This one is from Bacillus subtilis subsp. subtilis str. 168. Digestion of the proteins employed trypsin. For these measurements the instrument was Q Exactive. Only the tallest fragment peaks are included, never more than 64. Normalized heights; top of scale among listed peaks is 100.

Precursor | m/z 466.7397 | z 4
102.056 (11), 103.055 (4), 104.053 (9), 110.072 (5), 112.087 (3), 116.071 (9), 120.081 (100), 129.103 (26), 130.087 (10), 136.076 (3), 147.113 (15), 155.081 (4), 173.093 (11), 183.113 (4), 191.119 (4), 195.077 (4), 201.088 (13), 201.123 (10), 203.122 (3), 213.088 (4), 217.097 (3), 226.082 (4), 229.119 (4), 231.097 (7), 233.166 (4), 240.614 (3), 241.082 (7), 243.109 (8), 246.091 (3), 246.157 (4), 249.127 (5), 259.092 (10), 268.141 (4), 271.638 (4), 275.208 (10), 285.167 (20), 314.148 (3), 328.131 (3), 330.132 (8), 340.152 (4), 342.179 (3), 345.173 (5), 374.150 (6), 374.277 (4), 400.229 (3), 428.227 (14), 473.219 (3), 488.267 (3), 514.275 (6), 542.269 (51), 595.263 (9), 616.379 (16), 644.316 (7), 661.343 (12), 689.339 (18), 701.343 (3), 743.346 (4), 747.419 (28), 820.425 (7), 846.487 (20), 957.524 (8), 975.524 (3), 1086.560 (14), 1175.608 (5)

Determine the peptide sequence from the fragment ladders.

From precursor m/z 466.7397 and charge 4+, the neutral mass comes to 1862.930 Da.

Reading from the C-terminal end, the y series starts at water plus a proton (19.018):
y1 147.113: +128.095 = K
y2 275.208: +128.095 = K
y3 374.277: +99.069 = V
y5 616.379: +242.102 = a gap that could be N + Q
y6 747.419: +131.040 = M
y7 846.487: +99.068 = V
y8 975.524: +129.037 = E
y10 1175.608: +200.084 = a gap that could be A + E
Spacing between the final y ion and MH+: 688.33 = an unassigned stretch

b-ion ladder, read starting at the N-terminus, from a single proton (1.007):
b2 285.167: +284.160 = a gap that could be Q + R
b3 428.227: +143.060 = E(+14.02)
b4 542.269: +114.042 = N
b5 689.339: +147.070 = F

These singly charged ions give only part of the sequence: [284.160]E(me)NF[200.084]EVM[242.102]VKK.

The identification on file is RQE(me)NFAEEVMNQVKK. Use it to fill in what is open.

- RQ: calculated 284.160, observed 284.160
- AE: calculated 200.080, observed 200.084
- NQ: calculated 242.102, observed 242.102
The peptide's calculated mass is 1862.931 Da.

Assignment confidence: highly likely, 90%
What each peak is:
147.11,y1
275.21,y2
374.28,y3
616.38,y5
747.42,y6
846.49,y7
975.52,y8
488.27,y8^2
1175.61,y10
285.17,b2
428.23,b3
542.27,b4
271.64,b4^2
689.34,b5
345.17,b5^2
129.10,y1-H2O
130.09,y1-NH3
957.52,y8-H2O
1086.56,y9-H2O
268.14,b2-NH3
743.35,b6-NH3
400.23,a3
514.28,a4
661.34,a5
173.09,AE-CO internal
201.09,AE internal
201.12,EV-CO internal
229.12,EV internal
231.10,EE-CO internal
241.08,EE-H2O internal
243.11,NQ internal
246.09,MN internal
259.09,EE internal
330.13,AEE internal
342.18,NQV internal
374.15,MNQ internal
473.22,VMNQ internal
102.06,immonium E
104.05,immonium M
112.09,immonium R-NH3
120.08,immonium F